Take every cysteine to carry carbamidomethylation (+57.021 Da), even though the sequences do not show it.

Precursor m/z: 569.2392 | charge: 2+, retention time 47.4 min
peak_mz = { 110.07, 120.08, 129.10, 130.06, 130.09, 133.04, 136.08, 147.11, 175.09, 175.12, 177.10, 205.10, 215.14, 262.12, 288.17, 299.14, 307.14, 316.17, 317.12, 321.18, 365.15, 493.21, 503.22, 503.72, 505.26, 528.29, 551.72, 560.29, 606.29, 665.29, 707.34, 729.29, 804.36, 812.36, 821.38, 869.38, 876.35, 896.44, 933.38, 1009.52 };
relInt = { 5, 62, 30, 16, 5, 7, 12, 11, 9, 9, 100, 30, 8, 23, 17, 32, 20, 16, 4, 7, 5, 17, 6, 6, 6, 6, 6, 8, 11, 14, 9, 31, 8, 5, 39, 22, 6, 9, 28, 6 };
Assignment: GFGFCTM[+15.9949]SSK, probability 99%
Molecular formula: C48H72N12O16S2; Monoisotopic mass: 1136.4631 Da; Mass error: +0.7 ppm; Intensity explained: 58%; Backbone bonds with an ion: 5 of 9; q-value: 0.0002; From protein: RRM domain-containing protein (AXG93_4225s1560, A0A176WTC8); Residues: 262-271; Protein's organism: Marchantia polymorpha; Precursor neutral mass: 1136.464 Da; Order not fixed by the main ion series: G1-F2, C5-M7
Labelled peaks:
- a2, 177.10
- imm. F, 120.08
- y6, 729.29
- b2, 205.10
- y1-H2O, 129.10
- y8, 933.38
- b3, 262.12
- y8-CH4SO, 869.38
- y6-CH4SO, 665.29
- y1, 147.11
- imm. C(cam), 133.04
- y3, 321.18
- y7, 876.35
- y5-CH4SO, 505.26
- y6^2, 365.15
- y7-CH4SO, 812.36
- y1-NH3, 130.09

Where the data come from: The sample was sourced from Marchantia polymorpha. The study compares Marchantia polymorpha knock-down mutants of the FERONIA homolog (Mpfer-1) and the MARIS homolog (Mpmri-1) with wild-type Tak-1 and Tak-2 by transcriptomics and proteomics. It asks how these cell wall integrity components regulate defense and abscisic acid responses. Experimental condition: run type: fraction series; material: thallus with rhizoids; pooled conditions: Tak-1, Tak-2, Mpfer-1, Mpmri-1; extract: strong cation exchange fractionation; fraction: SCX fraction 8. The digest was prepared with trypsin. Fragmentation by HCD; spectra measured on Q Exactive Plus.